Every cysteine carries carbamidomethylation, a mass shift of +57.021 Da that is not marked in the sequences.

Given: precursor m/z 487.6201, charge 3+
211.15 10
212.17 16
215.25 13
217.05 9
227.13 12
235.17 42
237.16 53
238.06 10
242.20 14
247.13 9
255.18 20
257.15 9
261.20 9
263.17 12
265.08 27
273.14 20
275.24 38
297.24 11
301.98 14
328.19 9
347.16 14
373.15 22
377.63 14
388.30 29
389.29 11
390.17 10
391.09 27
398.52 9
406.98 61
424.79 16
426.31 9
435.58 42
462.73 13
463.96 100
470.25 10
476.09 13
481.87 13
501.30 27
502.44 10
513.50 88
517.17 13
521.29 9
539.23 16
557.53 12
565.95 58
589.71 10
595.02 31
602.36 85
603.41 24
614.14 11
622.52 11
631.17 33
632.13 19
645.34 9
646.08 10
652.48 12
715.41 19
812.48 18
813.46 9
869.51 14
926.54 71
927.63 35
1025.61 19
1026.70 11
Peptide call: GNTYVGGPITLIKK (99%)
Modifications: none
Theoretical neutral mass: 1459.8399 Da
Precursor error: -1.0 ppm
Backbone bonds with an ion: 11 of 13
Source protein: Sulfate adenylyltransferase (sat, O34764)
Precursor neutral mass: 1459.838 Da
Residues whose order the peaks leave open: G1-N2
Annotation: {"275.24": "y2", "388.30": "y3", "501.30": "y4", "602.36": "y5", "715.41": "y6", "812.48": "y7", "406.98": "y7 2+", "869.51": "y8", "435.58": "y8 2+", "926.54": "y9", "463.96": "y9 2+", "1025.61": "y10", "513.50": "y10 2+", "595.02": "y11 2+", "645.34": "y12 2+", "273.14": "b3", "257.15": "y2-H2O", "517.17": "b5-H2O", "481.87": "precursor-H2O 3+", "502.44": "y4 isotope", "603.41": "y5 isotope", "813.46": "y7 isotope", "927.63": "y9 isotope", "1026.70": "y10 isotope"}

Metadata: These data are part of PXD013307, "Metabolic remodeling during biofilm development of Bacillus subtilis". Sampled organism(s): Bacillus subtilis subsp. subtilis NCIB 3610 = ATCC 6051 = DSM 10. Cell pellets lysed in 6 M guanidine HCl with heating, methanol precipitation, reduction/alkylation (TCEP/CAA) in urea, overnight trypsin digestion, Strata-X desalting; peptides analysed by nanoLC-MS/MS on Orbitrap instruments. Enzyme: trypsin. The experiment used HCD for fragmentation. The fragment scans are low resolution (about ±0.5 m/z).